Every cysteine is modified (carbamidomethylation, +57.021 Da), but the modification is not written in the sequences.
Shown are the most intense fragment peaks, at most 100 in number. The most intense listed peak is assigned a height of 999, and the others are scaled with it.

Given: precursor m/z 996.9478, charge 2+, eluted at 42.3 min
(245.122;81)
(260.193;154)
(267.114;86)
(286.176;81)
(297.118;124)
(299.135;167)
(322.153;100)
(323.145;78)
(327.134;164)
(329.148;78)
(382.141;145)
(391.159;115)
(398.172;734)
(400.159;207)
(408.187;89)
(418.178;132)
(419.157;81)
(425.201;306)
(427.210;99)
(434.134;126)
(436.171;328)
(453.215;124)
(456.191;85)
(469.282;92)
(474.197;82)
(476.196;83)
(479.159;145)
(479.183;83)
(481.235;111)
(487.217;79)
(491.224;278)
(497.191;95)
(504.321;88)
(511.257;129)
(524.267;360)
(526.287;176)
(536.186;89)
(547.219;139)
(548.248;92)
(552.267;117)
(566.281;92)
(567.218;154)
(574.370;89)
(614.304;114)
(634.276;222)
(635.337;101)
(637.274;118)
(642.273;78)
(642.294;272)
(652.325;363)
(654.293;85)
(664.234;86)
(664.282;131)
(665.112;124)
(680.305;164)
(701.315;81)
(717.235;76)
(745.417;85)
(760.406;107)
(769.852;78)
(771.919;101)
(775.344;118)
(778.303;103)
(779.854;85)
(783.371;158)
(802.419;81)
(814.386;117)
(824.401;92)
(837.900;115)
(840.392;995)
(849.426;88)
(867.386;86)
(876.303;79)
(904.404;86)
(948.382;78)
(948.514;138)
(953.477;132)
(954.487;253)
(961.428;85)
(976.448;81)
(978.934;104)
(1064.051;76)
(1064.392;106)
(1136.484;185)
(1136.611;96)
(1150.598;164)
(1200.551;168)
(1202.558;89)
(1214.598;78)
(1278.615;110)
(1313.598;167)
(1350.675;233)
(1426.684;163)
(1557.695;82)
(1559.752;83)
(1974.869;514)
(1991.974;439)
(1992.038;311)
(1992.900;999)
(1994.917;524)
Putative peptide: ANSYMLNDMLGMQVYDK
Confidence: 0.99
Modified residues: none
Chemical formula: C85H133N21O28S3
Error: +1.0 ppm
Bonds covered: 11 of 16
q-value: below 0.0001
Protein match: L-lysine 6-oxidase (CCNA_00591, A0A0H3C436)
Species: Caulobacter vibrioides
Peak labels: {"y7": 840.392, "y5": 652.325, "y4": 524.267, "y3": 425.201, "b10-NH3": 1136.484, "y11": 1313.598, "b6": 680.305, "y12": 1426.684, "y6": 783.371, "b5": 567.218, "int(SYM)": 382.141, "b4-H2O": 418.178, "y8": 953.477, "y15++": 904.404, "y16++": 961.428, "int(MLND)": 474.197, "y13": 1557.695, "a3": 245.122, "b4-NH3": 419.157}

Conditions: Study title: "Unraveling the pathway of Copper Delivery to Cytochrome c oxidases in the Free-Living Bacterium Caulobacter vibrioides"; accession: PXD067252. Sample organism: Caulobacter vibrioides NA1000. The study examines how Caulobacter vibrioides delivers copper to its aa3-type and cbb3-type cytochrome c oxidases, including the roles of the FixI ATPase, the PccA chaperone, CtaG and the outer membrane receptor TccA. Label-free proteomics compared whole-cell proteomes of wild type and Cu-trafficking or oxidase mutants, and of cells grown aerobically or microaerobically in PYE medium. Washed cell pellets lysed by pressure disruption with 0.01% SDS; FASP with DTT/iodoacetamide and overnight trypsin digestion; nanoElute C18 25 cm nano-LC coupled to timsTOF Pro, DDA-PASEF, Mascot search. Recorded for this sample: strain: NA1000; material: whole cells. Protease for the digest: trypsin. The measurements were made on timsTOF Pro.